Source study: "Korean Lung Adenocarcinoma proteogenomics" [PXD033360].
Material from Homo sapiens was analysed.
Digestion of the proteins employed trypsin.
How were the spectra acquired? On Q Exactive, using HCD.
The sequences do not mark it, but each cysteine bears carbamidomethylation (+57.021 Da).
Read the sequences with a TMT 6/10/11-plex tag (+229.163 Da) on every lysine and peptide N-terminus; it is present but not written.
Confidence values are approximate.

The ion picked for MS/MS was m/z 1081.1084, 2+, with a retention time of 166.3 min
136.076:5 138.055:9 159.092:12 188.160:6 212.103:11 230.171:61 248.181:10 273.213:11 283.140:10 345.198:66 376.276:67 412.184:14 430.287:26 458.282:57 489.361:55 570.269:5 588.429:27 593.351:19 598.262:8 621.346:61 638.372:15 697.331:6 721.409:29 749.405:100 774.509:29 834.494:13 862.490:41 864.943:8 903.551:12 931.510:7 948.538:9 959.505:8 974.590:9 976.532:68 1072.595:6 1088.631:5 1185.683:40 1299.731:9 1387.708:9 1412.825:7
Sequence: DLYQLNPNAEWVIK
Estimated confidence: 0.99
Calculated mass: 2160.1985 Da
Explained intensity: 93%
Bond coverage: 13 of 13
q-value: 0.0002
Source protein: Rho GTPase-activating protein 18 (ARHGAP18, Q8N392)
Taxon: Homo sapiens
Observed mass: 2160.202 Da
Residues whose order the peaks leave open: none
Marked peaks:
136.076 5 imm Y
138.055 9 unassigned
159.092 12 imm W
188.160 6 unassigned
212.103 11 NP internal
230.171 61 whole tag
248.181 10 unassigned
273.213 11 unassigned
283.140 10 PNA internal
345.198 66 b(1)
376.276 67 y(1)
412.184 14 PNAE internal
430.287 26 a(2)
458.282 57 b(2)
489.361 55 y(2)
570.269 5 unassigned
588.429 27 y(3)
593.351 19 y(8)^2
598.262 8 PNAEW internal
621.346 61 b(3)
638.372 15 unassigned
697.331 6 PNAEWV internal
721.409 29 a(4)
749.405 100 b(4)
774.509 29 y(4)
834.494 13 a(5)
862.490 41 b(5)
864.943 8 unassigned
903.551 12 y(5)
931.510 7 unassigned
948.538 9 a(6)
959.505 8 b(6)-NH3
974.590 9 y(6)
976.532 68 b(6)
1072.595 6 precursor-NH3^2
1088.631 5 y(7)
1185.683 40 y(8)
1299.731 9 y(9)
1387.708 9 b(10)
1412.825 7 y(10)